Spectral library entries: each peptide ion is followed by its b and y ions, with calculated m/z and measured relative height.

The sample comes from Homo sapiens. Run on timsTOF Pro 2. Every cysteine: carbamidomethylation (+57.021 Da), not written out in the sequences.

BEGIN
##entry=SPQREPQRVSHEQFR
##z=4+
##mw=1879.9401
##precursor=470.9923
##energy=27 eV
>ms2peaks
322.1874 | 511 "y2" / 402.1934 | 604 "y6^2" / 450.2459 | 349 "y3" / 469.2518 | 705 "b4" / 529.7781 | 759 "y8^2"
539.7913 | 999 "b9^2" / 579.2885 | 395 "y4" / 583.3073 | 929 "b10^2" / 598.2944 | 921 "b5" / 642.3338 | 434 "y10^2"
651.8367 | 651 "b11^2" / 706.8551 | 681 "y11^2" / 716.3475 | 550 "y5" / 716.3580 | 596 "b12^2" / 803.3795 | 372 "y6"
897.4613 | 465 "y14^2"
END

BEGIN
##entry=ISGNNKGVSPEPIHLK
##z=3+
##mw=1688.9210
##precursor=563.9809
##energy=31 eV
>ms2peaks
368.7213 | 502 "y6^2" / 397.2558 | 287 "y3" / 417.2476 | 553 "y7^2" / 460.7636 | 518 "y8^2" / 486.2307 | 102 "b5"
510.3398 | 292 "y4" / 602.8561 | 405 "y11^2" / 607.3926 | 359 "y5" / 659.8775 | 338 "y12^2" / 671.3471 | 364 "b7"
715.8730 | 533 "b14^2" / 736.4352 | 323 "y6" / 745.4097 | 307 "y14^2" / 770.4155 | 190 "b8" / 772.4150 | 205 "b15^2"
788.9257 | 999 "y15^2" / 833.4880 | 323 "y7" / 857.4476 | 353 "b9" / 920.5200 | 466 "y8" / 1019.5884 | 220 "y9"
1076.6099 | 205 "y10" / 1180.5957 | 236 "b12" / 1204.7048 | 113 "y11" / 1293.6797 | 271 "b13"
END

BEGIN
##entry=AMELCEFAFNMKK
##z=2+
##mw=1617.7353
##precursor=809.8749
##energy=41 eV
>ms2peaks
332.1275 | 815 "b3" / 667.3596 | 930 "y5" / 738.3967 | 436 "y6" / 885.4651 | 827 "y7" / 1014.5077 | 253 "y8"
1099.4587 | 597 "b9" / 1174.5383 | 999 "y9" / 1416.6650 | 700 "y11"
END

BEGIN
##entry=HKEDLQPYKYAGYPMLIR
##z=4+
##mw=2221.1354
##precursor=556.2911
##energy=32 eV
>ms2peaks
266.1612 | 696 "b2" / 315.1938 | 999 "y5^2" / 376.1903 | 928 "b6^2" / 395.2037 | 928 "b3" / 401.2871 | 888 "y3"
425.2362 | 343 "y7^2" / 510.2307 | 777 "b4" / 532.3276 | 989 "y4" / 623.3148 | 646 "b5" / 629.3803 | 827 "y5"
651.8275 | 949 "b10^2" / 715.8568 | 827 "b12^2" / 736.3920 | 827 "y12^2" / 751.3734 | 717 "b6" / 797.3884 | 596 "b13^2"
849.4651 | 626 "y7" / 920.5023 | 767 "y8" / 1011.4894 | 616 "b8" / 1083.5656 | 504 "y9"
END

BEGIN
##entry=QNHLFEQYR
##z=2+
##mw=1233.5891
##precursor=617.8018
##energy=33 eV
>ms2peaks
380.1677 | 953 "b3" / 466.2408 | 999 "y3" / 493.2518 | 816 "b4" / 595.2834 | 440 "y4" / 640.3202 | 669 "b5"
742.3519 | 632 "y5" / 855.4359 | 623 "y6" / 897.4213 | 605 "b7" / 992.4948 | 541 "y7" / 1106.5377 | 605 "y8"
END

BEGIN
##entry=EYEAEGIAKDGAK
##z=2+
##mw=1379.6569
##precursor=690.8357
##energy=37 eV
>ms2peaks
275.1714 | 608 "y3" / 293.1132 | 909 "b2" / 390.1983 | 714 "y4" / 422.1558 | 511 "b3" / 493.1929 | 390 "b4"
518.2933 | 458 "y5" / 589.3304 | 481 "y6" / 622.2355 | 533 "b5" / 679.2570 | 165 "b6" / 702.4145 | 458 "y7"
759.4359 | 999 "y8" / 888.4785 | 406 "y9" / 959.5156 | 315 "y10" / 1088.5582 | 406 "y11" / 1234.5586 | 270 "b12"
END

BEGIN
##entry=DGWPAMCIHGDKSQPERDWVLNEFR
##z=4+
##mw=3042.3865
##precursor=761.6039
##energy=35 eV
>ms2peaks
322.1874 | 695 "y2" / 359.1350 | 467 "b3" / 456.1878 | 576 "b4" / 565.2729 | 717 "y4" / 658.2654 | 619 "b6"
678.3569 | 901 "y5" / 682.3413 | 890 "y10^2" / 730.8677 | 901 "y11^2" / 902.4604 | 934 "y14^2" / 959.9739 | 999 "y15^2"
963.5047 | 619 "y7" / 988.4847 | 988 "y16^2" / 1057.0142 | 619 "y17^2" / 1183.5256 | 912 "b20^2" / 1240.4874 | 500 "b11"
1297.0892 | 749 "b22^2" / 1460.7280 | 98 "y11"
END

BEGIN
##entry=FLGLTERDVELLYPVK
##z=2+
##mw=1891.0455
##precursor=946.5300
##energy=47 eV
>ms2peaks
343.2340 | 999 "y3" / 506.2973 | 485 "y4" / 619.3813 | 148 "y5" / 732.4655 | 460 "y6" / 817.4567 | 143 "b7"
932.4836 | 202 "b8" / 960.5764 | 169 "y8" / 1160.5946 | 207 "b10" / 1273.6787 | 93 "b11" / 1386.7627 | 240 "b12"
1549.8260 | 367 "b13"
END

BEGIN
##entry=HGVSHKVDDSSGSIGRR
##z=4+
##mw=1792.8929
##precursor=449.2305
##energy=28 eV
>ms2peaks
323.6746 | 710 "b6^2" / 373.2088 | 401 "b7^2" / 381.1881 | 532 "b4" / 410.2252 | 670 "y8^2" / 467.7387 | 762 "y9^2"
518.2470 | 289 "b5" / 525.2521 | 953 "y10^2" / 574.7864 | 999 "y11^2" / 575.2678 | 880 "b11^2" / 638.8339 | 388 "y12^2"
645.3791 | 296 "y6" / 646.3420 | 480 "b6" / 707.3633 | 500 "y13^2" / 732.3473 | 388 "b15^2" / 1049.4971 | 177 "y10"
END

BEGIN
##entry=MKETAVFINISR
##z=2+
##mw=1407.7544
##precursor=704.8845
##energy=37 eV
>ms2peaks
260.1427 | 414 "b2" / 389.1853 | 359 "b3" / 489.2780 | 458 "y4" / 490.2330 | 491 "b4" / 561.2701 | 635 "b5"
602.3621 | 287 "y5" / 660.3385 | 315 "b6" / 749.4304 | 999 "y6" / 807.4069 | 260 "b7" / 848.4988 | 690 "y7"
919.5359 | 530 "y8" / 920.4910 | 144 "b8" / 1020.5837 | 204 "y9" / 1034.5339 | 287 "b9" / 1149.6262 | 55 "y10"
1277.7212 | 110 "y11"
END

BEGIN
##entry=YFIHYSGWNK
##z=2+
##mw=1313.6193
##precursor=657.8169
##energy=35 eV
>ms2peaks
311.1390 | 705 "b2" / 447.2350 | 553 "y3" / 504.2565 | 589 "y4" / 561.2820 | 490 "b4" / 591.2885 | 624 "y5"
724.3453 | 80 "b5" / 754.3519 | 401 "y6" / 811.3774 | 303 "b6" / 868.3988 | 384 "b7" / 891.4108 | 526 "y7"
1004.4948 | 999 "y8" / 1054.4781 | 446 "b8" / 1151.5632 | 518 "y9" / 1168.5210 | 633 "b9"
END

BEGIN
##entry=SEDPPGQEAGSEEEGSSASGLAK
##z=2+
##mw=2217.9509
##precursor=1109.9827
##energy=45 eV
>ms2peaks
332.1088 | 274 "b3" / 388.2554 | 380 "y4" / 429.1616 | 450 "b4" / 475.2875 | 373 "y5" / 546.3246 | 317 "y6"
633.3566 | 999 "y7" / 711.2944 | 373 "b7" / 720.3887 | 190 "y8" / 777.4101 | 429 "y9" / 840.3370 | 478 "b8"
906.4527 | 289 "y10" / 911.3741 | 380 "b9" / 1308.5914 | 302 "y14" / 1379.6285 | 401 "y15" / 1693.7511 | 232 "y18"
END

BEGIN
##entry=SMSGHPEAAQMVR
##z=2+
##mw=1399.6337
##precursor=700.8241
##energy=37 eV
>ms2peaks
500.1922 | 999 "b5" / 533.2864 | 730 "y4" / 675.3607 | 434 "y6" / 726.2875 | 391 "b7" / 797.3246 | 269 "b8"
804.4033 | 182 "y7" / 901.4560 | 895 "y8" / 996.4203 | 547 "b10" / 1038.5149 | 452 "y9" / 1127.4608 | 495 "b11"
1182.5684 | 582 "y11" / 1226.5293 | 278 "b12"
END